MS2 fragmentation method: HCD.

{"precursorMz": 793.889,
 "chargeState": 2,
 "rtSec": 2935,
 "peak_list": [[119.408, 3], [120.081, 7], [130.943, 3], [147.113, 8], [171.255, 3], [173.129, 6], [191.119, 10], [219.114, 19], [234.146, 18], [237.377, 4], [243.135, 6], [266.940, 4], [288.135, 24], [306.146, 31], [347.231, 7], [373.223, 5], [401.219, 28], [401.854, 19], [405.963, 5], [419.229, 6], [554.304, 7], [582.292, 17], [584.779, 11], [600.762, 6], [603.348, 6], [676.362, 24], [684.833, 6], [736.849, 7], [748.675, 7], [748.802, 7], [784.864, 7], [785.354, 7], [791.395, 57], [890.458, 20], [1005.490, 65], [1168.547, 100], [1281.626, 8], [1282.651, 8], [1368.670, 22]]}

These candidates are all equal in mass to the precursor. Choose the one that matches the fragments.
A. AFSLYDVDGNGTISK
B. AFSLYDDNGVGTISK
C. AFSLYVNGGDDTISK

Answer: A

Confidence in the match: 99%
Ion assignments: F immonium at 120.081, y1 at 147.113, a2 at 191.119, b2 at 219.114, y2 at 234.146, b3-H2O at 288.135, b3 at 306.146, y3 at 347.231, b4-H2O at 401.219, b4 at 419.229, b5 at 582.292, y11²⁺ at 584.779, y7 at 676.362, y13²⁺ at 684.833, y8 at 791.395, y9 at 890.458, y10 at 1005.490, y11 at 1168.547, y12 at 1281.626, y13 at 1368.670